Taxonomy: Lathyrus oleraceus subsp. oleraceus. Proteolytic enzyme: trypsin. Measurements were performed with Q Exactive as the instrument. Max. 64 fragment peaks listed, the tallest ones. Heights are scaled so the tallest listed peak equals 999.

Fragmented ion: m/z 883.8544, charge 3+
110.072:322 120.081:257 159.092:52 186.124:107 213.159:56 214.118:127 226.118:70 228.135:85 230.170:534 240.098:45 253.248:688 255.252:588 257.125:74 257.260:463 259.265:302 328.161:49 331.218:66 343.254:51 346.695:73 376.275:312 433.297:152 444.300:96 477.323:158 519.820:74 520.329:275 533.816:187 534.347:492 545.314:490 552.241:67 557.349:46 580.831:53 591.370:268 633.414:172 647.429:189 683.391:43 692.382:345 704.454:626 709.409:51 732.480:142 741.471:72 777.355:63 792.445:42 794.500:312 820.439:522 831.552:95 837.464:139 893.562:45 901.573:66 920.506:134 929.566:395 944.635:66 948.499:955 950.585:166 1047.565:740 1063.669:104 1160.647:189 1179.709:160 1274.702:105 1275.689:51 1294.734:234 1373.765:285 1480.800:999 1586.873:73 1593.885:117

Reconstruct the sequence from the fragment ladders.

The precursor, m/z 883.8544 with charge state 3+, has neutral mass 2648.541 Da.

y series, C-terminal end first, starting from the mass of water plus a proton (19.018):
y1 376.275: +357.257 = K(+229.16)
y2 477.323: +101.048 = T
y3 534.347: +57.024 = G
y4 647.429: +113.082 = L/I
y5 794.500: +147.071 = F
y6 893.562: +99.062 = V
y7 950.585: +57.023 = G
y8 1063.669: +113.084 = L/I
Step from the final y ion to the whole peptide (MH+): 1585.88 = a stretch that the mass alone does not identify

The b series goes from the N-terminus, and its starting value is a proton (1.007):
b1 343.254: +342.247 = L/I with the terminal +229.16
b3 545.314: +202.060 = possibly A + M, or C + V, or D + S (order not shown)
b4 692.382: +147.068 = F
b5 820.439: +128.057 = Q
b6 948.499: +128.060 = Q
b7 1047.565: +99.066 = V
b8 1160.647: +113.082 = L/I
b9 1274.702: +114.055 = N
b10 1373.765: +99.063 = V
b12 1586.873: +213.108 = possibly G + R, or N + V (order not shown)

Sequence with mass gaps: (+229.16)-L{202.060}FQQVLNV{213.108}LGVFLGTK(+229.16). Leu and Ile weigh the same, so both are written L.

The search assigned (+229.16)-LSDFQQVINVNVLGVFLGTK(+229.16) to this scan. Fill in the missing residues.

- SD: calculated 202.059, observed 202.060
- NV: calculated 213.111, observed 213.108
Its calculated mass is 2648.531 Da, and the precursor gives 2648.541.

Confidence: near certain, 99%
Explained peaks: y1 (376.275) | y2 (477.323) | y3 (534.347) | y4 (647.429) | y5 (794.500) | y6 (893.562) | y7 (950.585) | y8 (1063.669) | b1 (343.254) | b3 (545.314) | b4 (692.382) | b5 (820.439) | b6 (948.499) | b7 (1047.565) | b8 (1160.647) | b9 (1274.702) | b10 (1373.765) | b12 (1586.873) | a5 (792.445) | a6 (920.506) | internal NV-CO (186.124) | internal VI (213.159) | internal NV (214.118) | internal QV (228.135) | internal QQ (257.125) | internal NVN (328.161) | imm F (120.081) | tag ion (230.170)